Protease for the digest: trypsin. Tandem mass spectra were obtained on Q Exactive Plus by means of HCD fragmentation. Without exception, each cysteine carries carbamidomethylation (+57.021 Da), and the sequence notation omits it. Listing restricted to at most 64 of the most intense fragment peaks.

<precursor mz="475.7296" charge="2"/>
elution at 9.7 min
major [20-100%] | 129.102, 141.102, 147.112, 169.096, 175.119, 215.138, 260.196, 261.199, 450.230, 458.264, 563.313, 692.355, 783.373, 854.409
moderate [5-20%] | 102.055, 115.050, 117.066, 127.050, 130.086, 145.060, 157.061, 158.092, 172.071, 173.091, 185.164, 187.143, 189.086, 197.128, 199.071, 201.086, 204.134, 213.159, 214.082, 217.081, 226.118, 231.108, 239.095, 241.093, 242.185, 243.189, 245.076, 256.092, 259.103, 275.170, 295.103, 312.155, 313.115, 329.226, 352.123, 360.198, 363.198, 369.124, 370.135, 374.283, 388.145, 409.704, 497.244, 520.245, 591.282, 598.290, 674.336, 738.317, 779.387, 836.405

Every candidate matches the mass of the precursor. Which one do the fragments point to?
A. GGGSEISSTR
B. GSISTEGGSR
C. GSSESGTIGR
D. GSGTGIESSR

A, GGGSEISSTR. Matching b and y ions: 11 for A, 2 for B, 2 for C and 2 for D.

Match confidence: almost certain, 99%
Peak identities:
- y4, 450.23
- y5, 563.31
- y6, 692.36
- y1, 175.12
- b5-H2O, 370.14
- b2, 115.05
- y3, 363.20
- b3, 172.07
- y7, 779.39
- imm E, 102.06
- y8, 836.41
- b4, 259.10
- b4-H2O, 241.09
- a4, 231.11
- y8-H2O^2, 409.70
- b5, 388.15
- y1-NH3, 158.09